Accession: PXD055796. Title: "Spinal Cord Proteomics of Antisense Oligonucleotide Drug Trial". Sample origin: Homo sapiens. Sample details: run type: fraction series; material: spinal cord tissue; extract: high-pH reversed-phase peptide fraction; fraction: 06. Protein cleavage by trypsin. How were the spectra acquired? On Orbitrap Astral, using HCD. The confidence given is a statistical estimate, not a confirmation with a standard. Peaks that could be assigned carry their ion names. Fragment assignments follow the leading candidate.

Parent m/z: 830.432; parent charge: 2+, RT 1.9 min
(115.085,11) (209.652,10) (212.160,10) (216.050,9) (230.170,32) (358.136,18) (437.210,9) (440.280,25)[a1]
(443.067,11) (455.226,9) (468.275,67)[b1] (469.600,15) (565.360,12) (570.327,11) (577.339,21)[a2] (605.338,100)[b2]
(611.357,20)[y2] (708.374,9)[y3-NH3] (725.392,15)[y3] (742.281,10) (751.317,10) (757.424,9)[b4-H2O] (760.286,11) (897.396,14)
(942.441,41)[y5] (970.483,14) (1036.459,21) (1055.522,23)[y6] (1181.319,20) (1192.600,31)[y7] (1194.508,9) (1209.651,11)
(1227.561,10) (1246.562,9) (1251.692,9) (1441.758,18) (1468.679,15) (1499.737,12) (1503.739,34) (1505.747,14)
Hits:
1. (+304.21)-YHLGC(+57.02)NC(+57.02)K(+304.21) [firm, 98%]
Formula: C59[13C]14H116N16[15N]4O19S2
Calculated monoisotopic mass: 1658.8518 Da
Share of listed intensity explained: 48%
Backbone bonds with an ion: 5 of 7
Source protein: Metalloproteinase inhibitor 3 (TIMP3, P35625)
Position in protein: 139-146
Measured neutral mass: 1658.849 Da
Order not shown by the fragments: G4-C5, C7-K8